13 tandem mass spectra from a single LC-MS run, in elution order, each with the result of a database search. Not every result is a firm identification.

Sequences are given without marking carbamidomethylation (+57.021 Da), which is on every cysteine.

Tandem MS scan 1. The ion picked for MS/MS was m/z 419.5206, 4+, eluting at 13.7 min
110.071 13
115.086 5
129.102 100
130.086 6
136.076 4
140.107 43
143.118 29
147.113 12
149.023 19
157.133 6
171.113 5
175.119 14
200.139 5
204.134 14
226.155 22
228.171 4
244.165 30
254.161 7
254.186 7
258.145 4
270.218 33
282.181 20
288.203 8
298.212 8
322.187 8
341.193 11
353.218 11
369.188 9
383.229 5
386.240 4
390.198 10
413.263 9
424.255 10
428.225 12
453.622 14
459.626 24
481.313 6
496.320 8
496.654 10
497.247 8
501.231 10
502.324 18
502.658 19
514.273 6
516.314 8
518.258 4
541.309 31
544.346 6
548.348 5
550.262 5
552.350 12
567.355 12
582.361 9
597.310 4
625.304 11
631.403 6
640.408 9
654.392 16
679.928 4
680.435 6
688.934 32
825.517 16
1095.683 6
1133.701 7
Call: AVKPK(prop)AAKPK(prop)TAKPK [low]; alternatively AVKPK(prop)AAKPKTAK(prop)PK [very low]
Too few site-determining ions to place the modification firmly.
Neutral mass: 1674.053 Da
Matched peaks under the best match:
  129.102 y1-H2O
  130.086 y1-NH3
  143.118 a2
  147.113 y1
  171.113 b2
  226.155 y2-H2O
  244.165 y2
  282.181 b3-NH3
  353.218 b7-NH3 2+
  383.229 internal-PK(prop)T
  413.263 y7 2+
  424.255 internal-PK(prop)AA
  459.626 y12 3+
  481.313 internal-KPK(prop)A
  502.324 y13 3+
  502.658 y13 3+ isotope
  544.346 y5
  548.348 y10 2+
  552.350 internal-PK(prop)AAK
  582.361 internal-PK(prop)TAK
  631.403 y11-H2O 2+
  640.408 y11 2+
  679.928 y12-H2O 2+
  680.435 y12-H2O 2+ isotope
  688.934 y12 2+
  825.517 y7
  1095.683 y10

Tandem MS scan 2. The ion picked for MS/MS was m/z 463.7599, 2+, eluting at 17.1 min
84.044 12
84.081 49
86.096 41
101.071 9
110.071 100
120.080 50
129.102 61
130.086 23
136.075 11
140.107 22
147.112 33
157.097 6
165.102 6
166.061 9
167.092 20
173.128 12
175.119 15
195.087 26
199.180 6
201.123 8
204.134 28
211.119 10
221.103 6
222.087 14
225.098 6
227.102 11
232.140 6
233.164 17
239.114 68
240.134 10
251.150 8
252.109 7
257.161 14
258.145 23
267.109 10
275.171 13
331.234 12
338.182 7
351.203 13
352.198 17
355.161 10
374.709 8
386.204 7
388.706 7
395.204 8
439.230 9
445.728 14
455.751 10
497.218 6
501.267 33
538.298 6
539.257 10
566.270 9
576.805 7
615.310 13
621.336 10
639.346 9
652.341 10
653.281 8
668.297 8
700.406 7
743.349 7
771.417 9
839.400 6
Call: HEMVVK(prop)K [low]
Neutral mass: 925.505 Da
Matched peaks:
  84.044 imm. E-H2O
  84.081 imm. K-NH3
  110.071 imm. H
  129.102 y1-H2O
  130.086 y1-NH3
  147.112 y1
  239.114 a2
  267.109 b2
  331.234 y2
  497.218 b4

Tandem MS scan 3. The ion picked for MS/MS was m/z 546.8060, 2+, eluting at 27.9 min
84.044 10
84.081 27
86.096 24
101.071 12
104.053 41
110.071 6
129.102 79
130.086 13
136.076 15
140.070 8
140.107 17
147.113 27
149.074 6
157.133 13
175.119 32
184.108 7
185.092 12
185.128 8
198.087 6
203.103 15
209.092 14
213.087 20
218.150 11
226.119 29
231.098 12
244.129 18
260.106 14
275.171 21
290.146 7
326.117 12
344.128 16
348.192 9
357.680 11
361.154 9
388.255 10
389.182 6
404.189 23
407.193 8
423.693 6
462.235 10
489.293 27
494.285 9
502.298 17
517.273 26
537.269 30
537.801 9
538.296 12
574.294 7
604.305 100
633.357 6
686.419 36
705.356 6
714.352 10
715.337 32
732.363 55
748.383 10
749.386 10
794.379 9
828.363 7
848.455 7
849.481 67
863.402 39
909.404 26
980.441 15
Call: DKYK(prop)NIGAK [fairly high]
Calculated mass: 1091.5975 Da
Matched intensity: 39%
Backbone bonds with an ion: 8 of 8
Neutral mass: 1091.597 Da
Matched peaks:
  84.081 imm. K-NH3
  86.096 imm. L/I
  129.102 y1-H2O
  130.086 y1-NH3
  136.076 imm. Y
  147.113 y1
  218.150 y2
  226.119 b2-H2O
  244.129 b2
  275.171 y3
  388.255 y4
  389.182 b3-H2O
  407.193 b3
  462.235 internal-YK(prop)N
  489.293 y8 2+
  502.298 y5
  537.801 precursor-H2O 2+
  538.296 precursor-NH3 2+
  686.419 y6
  705.356 b5
  849.481 y7

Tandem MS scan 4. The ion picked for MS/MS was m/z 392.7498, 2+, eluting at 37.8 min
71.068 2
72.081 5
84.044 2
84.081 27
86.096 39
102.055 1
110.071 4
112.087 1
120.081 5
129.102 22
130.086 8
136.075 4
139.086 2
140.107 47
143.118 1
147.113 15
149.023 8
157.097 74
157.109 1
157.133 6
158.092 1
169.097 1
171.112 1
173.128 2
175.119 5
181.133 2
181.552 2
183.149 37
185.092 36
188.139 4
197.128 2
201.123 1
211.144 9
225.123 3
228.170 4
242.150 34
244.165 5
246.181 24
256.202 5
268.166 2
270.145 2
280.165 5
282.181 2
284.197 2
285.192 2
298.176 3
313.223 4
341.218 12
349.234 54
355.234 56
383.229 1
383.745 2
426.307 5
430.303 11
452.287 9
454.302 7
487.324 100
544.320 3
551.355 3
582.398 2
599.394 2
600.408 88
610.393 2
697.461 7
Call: SPLGK(prop)VK [fairly high]
Calculated mass: 783.4854 Da
Matched intensity: 84%
Backbone bonds with an ion: 6 of 6
Neutral mass: 783.485 Da
Matched peaks:
  72.081 imm. V
  84.081 imm. K-NH3
  86.096 imm. L/I
  129.102 y1-H2O
  130.086 y1-NH3
  143.118 internal-LG-CO
  147.113 y1
  157.097 a2
  171.112 internal-LG
  183.149 internal-PL-CO
  185.092 b2
  211.144 internal-PL
  228.170 y2-H2O
  242.150 internal-GK(prop)
  244.165 y4 2+
  246.181 y2
  256.202 internal-K(prop)V-CO
  268.166 internal-PLG
  280.165 b3-H2O
  284.197 internal-K(prop)V
  298.176 b3
  341.218 internal-GK(prop)V
  349.234 y6 2+
  355.234 internal-LGK(prop)
  383.745 precursor-H2O 2+
  430.303 y3
  452.287 internal-PLGK(prop)
  454.302 internal-LGK(prop)V
  487.324 y4
  551.355 internal-PLGK(prop)V
  600.408 y5
  697.461 y6

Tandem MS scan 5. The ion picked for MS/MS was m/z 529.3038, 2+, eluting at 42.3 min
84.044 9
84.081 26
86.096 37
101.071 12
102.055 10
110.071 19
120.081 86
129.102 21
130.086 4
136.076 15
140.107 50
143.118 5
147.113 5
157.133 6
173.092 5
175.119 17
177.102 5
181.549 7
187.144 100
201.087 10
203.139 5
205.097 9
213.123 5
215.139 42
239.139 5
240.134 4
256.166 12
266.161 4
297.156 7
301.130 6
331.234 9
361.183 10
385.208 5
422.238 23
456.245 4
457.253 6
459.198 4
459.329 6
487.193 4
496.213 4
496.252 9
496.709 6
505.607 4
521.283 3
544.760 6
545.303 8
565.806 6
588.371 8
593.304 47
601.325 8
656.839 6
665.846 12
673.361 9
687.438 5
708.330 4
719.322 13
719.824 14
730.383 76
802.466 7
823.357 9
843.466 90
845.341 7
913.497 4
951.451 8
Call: TIIGQK(prop)GER [fairly high]
Calculated mass: 1056.5928 Da
Matched intensity: 45%
Backbone bonds with an ion: 6 of 8
Neutral mass: 1056.593 Da
Matched peaks:
  84.044 imm. E-H2O
  86.096 imm. L/I
  101.071 imm. Q
  102.055 imm. E
  175.119 y1
  187.144 a2
  215.139 b2
  361.183 y3
  422.238 y7 2+
  545.303 y4
  673.361 y5
  730.383 y6
  843.466 y7

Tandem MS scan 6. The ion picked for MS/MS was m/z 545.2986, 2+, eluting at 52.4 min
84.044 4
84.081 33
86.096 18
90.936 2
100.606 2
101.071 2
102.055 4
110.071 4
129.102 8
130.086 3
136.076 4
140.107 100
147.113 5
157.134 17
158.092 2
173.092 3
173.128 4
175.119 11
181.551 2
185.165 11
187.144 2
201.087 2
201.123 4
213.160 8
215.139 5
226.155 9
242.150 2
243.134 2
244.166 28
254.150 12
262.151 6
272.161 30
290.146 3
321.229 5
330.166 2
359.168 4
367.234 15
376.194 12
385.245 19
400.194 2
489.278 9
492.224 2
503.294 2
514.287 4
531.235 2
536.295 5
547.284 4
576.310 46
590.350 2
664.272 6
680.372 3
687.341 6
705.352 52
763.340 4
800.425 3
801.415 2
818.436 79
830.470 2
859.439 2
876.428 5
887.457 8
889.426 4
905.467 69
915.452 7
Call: K(prop)SLESINSR [fairly high]
Calculated mass: 1088.5826 Da
Matched intensity: 65%
Backbone bonds with an ion: 8 of 8
Neutral mass: 1088.583 Da
Matched peaks:
  84.044 imm. E-H2O
  86.096 imm. L/I
  102.055 imm. E
  157.134 a1
  158.092 y1-NH3
  173.128 internal-SL-CO
  175.119 y1
  201.123 internal-SL
  215.139 internal-LE-CO
  243.134 internal-LE
  244.166 a2
  254.150 b2-H2O
  262.151 y2
  272.161 b2
  330.166 internal-SLE
  359.168 y3-NH3
  367.234 b3-H2O
  376.194 y3
  385.245 b3
  489.278 y4
  514.287 b4
  536.295 precursor-H2O 2+
  576.310 y5
  687.341 y6-H2O
  705.352 y6
  800.425 y7-H2O
  801.415 y7-NH3
  818.436 y7
  887.457 y8-H2O
  905.467 y8

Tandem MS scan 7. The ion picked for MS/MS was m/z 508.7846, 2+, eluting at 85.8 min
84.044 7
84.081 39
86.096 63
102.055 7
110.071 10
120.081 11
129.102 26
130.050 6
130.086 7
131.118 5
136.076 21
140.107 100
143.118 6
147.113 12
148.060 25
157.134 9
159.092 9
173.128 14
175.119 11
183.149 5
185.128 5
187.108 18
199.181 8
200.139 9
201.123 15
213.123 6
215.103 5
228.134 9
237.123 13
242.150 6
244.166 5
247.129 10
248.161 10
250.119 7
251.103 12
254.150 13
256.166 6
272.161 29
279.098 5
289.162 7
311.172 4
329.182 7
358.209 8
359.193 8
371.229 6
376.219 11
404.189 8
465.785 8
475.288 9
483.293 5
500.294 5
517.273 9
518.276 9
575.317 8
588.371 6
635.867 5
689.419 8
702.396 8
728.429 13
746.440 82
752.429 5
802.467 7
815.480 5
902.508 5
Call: NLAK(prop)SVTVE [medium]
Neutral mass: 1015.555 Da
Matched peaks:
  84.044 imm. E-H2O
  86.096 imm. L/I
  102.055 imm. E
  130.050 y1-H2O
  148.060 y1
  200.139 a2
  228.134 b2
  242.150 b4 2+
  247.129 y2
  483.293 b4
  752.429 b7-H2O

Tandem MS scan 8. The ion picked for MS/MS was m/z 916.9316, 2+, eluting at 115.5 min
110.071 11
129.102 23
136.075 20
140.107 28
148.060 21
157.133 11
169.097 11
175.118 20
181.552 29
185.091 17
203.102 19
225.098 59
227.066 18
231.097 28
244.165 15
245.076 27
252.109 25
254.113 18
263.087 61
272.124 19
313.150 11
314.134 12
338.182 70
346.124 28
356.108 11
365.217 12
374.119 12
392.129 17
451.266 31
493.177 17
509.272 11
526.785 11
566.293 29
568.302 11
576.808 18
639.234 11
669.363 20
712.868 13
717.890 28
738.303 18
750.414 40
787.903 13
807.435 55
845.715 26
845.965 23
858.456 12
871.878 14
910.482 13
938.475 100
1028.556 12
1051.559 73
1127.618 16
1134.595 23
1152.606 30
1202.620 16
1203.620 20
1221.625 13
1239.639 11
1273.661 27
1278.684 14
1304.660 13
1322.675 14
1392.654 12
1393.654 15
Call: SHLIDK(prop)GMLTSTTEDE [fairly high]
Calculated mass: 1831.8510 Da
Matched intensity: 57%
Backbone bonds with an ion: 14 of 15
Neutral mass: 1831.849 Da
Matched peaks:
  110.071 imm. H
  148.060 y1
  185.091 internal-TT-H2O
  203.102 internal-TT
  225.098 b2
  231.097 internal-TE
  245.076 y2-H2O
  263.087 y2
  338.182 b3
  346.124 internal-TED
  374.119 y3-H2O
  392.129 y3
  451.266 b4
  493.177 y4
  566.293 b5
  576.808 b10 2+
  750.414 b6
  807.435 b7
  910.482 a8
  938.475 b8
  1051.559 b9
  1134.595 b10-H2O
  1152.606 b10
  1221.625 b11-H2O
  1239.639 b11
  1322.675 b12-H2O

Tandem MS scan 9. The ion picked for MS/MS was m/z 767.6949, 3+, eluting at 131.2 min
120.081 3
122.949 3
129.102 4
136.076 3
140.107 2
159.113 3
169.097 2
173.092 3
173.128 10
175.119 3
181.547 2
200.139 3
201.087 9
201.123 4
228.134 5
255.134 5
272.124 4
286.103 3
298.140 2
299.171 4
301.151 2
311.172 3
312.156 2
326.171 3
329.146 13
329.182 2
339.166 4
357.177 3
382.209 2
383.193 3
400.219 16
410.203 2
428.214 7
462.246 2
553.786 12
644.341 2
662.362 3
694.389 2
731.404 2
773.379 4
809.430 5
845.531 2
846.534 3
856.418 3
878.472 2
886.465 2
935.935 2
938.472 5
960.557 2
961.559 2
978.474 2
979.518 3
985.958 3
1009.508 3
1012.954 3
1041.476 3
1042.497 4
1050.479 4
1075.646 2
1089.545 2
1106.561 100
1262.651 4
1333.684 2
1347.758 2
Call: SLETCMYDHK(prop)TFSEILNR selected as M+1 [low]
Neutral mass: 2300.063 Da (M+1 peak)
Matched peaks:
  120.081 imm. F
  136.076 imm. Y
  173.128 a2
  175.119 y1
  201.123 b2
  312.156 b3-H2O
  731.404 y6
  878.472 y7
  979.518 y8
  985.958 y15 2+
  1041.476 y16-H2O 2+
  1050.479 y16 2+

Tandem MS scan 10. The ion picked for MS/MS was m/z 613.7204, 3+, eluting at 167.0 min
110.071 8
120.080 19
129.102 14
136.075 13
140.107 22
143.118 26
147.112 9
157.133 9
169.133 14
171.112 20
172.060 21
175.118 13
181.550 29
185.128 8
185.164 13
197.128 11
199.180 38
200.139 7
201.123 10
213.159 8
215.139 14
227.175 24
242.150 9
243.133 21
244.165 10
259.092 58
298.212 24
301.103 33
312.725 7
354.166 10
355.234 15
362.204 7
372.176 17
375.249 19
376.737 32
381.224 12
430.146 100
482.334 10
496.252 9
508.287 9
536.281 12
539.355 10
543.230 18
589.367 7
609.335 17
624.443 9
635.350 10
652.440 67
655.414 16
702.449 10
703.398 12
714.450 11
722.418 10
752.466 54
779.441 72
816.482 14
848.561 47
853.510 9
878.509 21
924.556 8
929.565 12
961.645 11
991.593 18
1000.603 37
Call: K(prop)LK(prop)GIPVLVGLLDHPK [medium]; alternatively (prop)-KLK(prop)GIPVLVGLLDHPK [very low]
Too few site-determining ions to place the modification firmly.
Neutral mass: 1838.139 Da
Matched peaks under the best match:
  110.071 imm. H
  129.102 y1-H2O
  147.112 y1
  157.133 a1
  244.165 y2
  298.212 b2
  355.234 internal-LK(prop)G
  375.249 b6 2+
  381.224 y3
  482.334 b3
  496.252 y4
  539.355 b4
  609.335 y5
  624.443 a5
  652.440 b5
  722.418 y6
  779.441 y7
  848.561 b7
  878.509 y8
  961.645 b8
  991.593 y9

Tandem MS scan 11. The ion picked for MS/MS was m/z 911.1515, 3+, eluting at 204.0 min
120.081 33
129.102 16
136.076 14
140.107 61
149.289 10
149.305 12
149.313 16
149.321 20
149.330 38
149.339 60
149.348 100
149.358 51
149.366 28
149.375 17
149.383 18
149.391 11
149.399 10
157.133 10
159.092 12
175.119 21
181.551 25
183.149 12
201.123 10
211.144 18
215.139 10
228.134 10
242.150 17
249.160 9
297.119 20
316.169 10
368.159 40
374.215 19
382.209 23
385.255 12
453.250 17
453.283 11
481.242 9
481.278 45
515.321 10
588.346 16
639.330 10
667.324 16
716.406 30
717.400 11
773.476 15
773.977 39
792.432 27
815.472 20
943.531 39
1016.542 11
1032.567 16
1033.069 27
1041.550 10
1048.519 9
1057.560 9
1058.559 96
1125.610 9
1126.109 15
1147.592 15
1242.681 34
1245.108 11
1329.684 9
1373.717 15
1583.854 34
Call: YGFLWPGLNVPLM(ox)K(ac)NGAVQTIAQR [fairly high]
Calculated mass: 2730.4316 Da
Matched intensity: 32%
Backbone bonds with an ion: 12 of 23
Neutral mass: 2730.433 Da
Matched peaks:
  120.081 imm. F
  136.076 imm. Y
  159.092 imm. W
  175.119 y1
  228.134 internal-GAV
  368.159 b3
  374.215 y3
  382.209 internal-PGLN
  453.250 a4
  481.242 b4
  481.278 internal-PGLNV
  588.346 y5
  639.330 a5
  667.324 b5
  716.406 y6
  815.472 y7
  943.531 y9
  1033.069 y19 2+
  1048.519 b9
  1057.560 y10
  1126.109 y20 2+
  1147.592 b10

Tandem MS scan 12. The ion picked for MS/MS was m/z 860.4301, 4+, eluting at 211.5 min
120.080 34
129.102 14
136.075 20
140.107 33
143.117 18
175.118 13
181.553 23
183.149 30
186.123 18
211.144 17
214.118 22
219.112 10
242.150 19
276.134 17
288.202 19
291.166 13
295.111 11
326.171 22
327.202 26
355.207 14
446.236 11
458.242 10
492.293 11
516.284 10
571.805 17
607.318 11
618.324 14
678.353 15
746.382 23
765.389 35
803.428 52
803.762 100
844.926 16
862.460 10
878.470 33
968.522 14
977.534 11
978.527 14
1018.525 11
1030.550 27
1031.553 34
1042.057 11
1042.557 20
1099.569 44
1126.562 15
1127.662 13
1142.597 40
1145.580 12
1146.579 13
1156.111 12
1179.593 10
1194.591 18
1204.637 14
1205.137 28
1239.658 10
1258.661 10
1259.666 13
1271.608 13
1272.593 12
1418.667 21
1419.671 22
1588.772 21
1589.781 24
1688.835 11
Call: FQSAAIGALQEASEAYLVGLFEDTN(deam)LCAIHAK [medium]
Neutral mass: 3437.691 Da
Matched peaks:
  120.080 imm. F
  129.102 y1-H2O
  136.075 imm. Y
  276.134 b2
  355.207 y3
  618.324 b6
  746.382 b8
  844.926 y15 2+
  1018.525 y18 2+
  1126.562 y20 2+
  1272.593 y11
  1419.671 y12
  1589.781 y14
  1688.835 y15

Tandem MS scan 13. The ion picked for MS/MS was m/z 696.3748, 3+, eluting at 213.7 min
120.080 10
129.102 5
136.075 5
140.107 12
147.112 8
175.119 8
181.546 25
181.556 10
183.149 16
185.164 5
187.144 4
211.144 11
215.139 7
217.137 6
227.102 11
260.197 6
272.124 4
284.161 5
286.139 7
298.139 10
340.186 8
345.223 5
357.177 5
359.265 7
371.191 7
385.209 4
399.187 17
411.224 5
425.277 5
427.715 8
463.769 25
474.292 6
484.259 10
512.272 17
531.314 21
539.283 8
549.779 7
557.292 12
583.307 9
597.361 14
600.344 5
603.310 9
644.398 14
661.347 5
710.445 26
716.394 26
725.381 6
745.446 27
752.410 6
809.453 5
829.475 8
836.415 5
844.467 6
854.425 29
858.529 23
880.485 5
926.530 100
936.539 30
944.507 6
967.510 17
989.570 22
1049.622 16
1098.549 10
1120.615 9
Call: (prop)-KGDLSPAELMMLTIGDVIK [low]; alternatively K(prop)GDLSPAELMMLTIGDVIK [very low]
Too few site-determining ions to place the modification firmly.
Neutral mass: 2086.103 Da
Matched peaks under the best match:
  129.102 y1-H2O
  147.112 y1
  260.197 y2
  272.124 internal-GDV
  286.139 internal-GDL
  298.139 internal-PAE
  357.177 b3
  359.265 y3
  385.209 internal-IGDV
  411.224 internal-PAEL
  427.715 b8 2+
  474.292 y4
  484.259 b9 2+
  531.314 y5
  539.283 b5-H2O
  549.779 b10 2+
  557.292 b5
  644.398 y6
  725.381 b7
  745.446 y7
  836.415 b8-H2O
  854.425 b8
  858.529 y8
  967.510 b9
  989.570 y9
  1098.549 b10
  1120.615 y10

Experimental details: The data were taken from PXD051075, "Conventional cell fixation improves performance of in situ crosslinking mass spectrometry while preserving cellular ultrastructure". The study covers Escherichia coli and Homo sapiens. The sample was digested using trypsin. The mass spectrometer used was Orbitrap Eclipse, with HCD as the fragmentation method.